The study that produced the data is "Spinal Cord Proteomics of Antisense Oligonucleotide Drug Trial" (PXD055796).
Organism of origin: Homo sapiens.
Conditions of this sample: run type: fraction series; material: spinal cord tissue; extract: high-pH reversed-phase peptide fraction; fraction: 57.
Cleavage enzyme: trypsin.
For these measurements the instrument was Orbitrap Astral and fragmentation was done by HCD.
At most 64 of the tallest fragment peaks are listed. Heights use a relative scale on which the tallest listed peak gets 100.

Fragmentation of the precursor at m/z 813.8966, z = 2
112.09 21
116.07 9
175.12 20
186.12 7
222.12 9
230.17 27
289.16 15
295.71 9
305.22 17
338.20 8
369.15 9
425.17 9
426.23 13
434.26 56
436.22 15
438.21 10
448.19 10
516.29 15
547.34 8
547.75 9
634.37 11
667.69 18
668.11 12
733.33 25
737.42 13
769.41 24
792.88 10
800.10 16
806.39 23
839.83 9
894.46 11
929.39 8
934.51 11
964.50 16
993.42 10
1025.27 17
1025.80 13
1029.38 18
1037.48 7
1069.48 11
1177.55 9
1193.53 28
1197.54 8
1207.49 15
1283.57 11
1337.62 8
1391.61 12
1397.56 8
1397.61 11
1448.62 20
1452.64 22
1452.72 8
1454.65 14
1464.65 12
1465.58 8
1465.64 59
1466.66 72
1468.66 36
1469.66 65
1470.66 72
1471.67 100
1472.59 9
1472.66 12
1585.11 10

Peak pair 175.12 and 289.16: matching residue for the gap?
A gap of 114.04 fits asparagine (N), residue mass 114.04.

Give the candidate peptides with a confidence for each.
(+304.21)-ELSMEC(+57.02)GLNNR
P(correct): 99%

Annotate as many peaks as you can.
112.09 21 imm. R-NH3
116.07 9 ?
175.12 20 y1
186.12 7 ?
222.12 9 ?
230.17 27 ?
289.16 15 y2
295.71 9 ?
305.22 17 ?
338.20 8 ?
369.15 9 ?
425.17 9 ?
426.23 13 ?
434.26 56 b1
436.22 15 ?
438.21 10 ?
448.19 10 ?
516.29 15 y4
547.34 8 b2
547.75 9 ?
634.37 11 b3
667.69 18 ?
668.11 12 ?
733.33 25 y6
737.42 13 ?
769.41 24 ?
792.88 10 ?
800.10 16 ?
806.39 23 ?
839.83 9 ?
894.46 11 b5
929.39 8 ?
934.51 11 ?
964.50 16 ?
993.42 10 y8
1025.27 17 ?
1025.80 13 ?
1029.38 18 ?
1037.48 7 ?
1069.48 11 ?
1177.55 9 ?
1193.53 28 y10
1197.54 8 ?
1207.49 15 ?
1283.57 11 ?
1337.62 8 ?
1391.61 12 ?
1397.56 8 ?
1397.61 11 ?
1448.62 20 ?
1452.64 22 ?
1452.72 8 ?
1454.65 14 ?
1464.65 12 ?
1465.58 8 ?
1465.64 59 ?
1466.66 72 ?
1468.66 36 ?
1469.66 65 ?
1470.66 72 ?
1471.67 100 ?
1472.59 9 ?
1472.66 12 ?
1585.11 10 ?

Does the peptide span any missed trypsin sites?
There are none.

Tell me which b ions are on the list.
b1, b2, b3 and b5.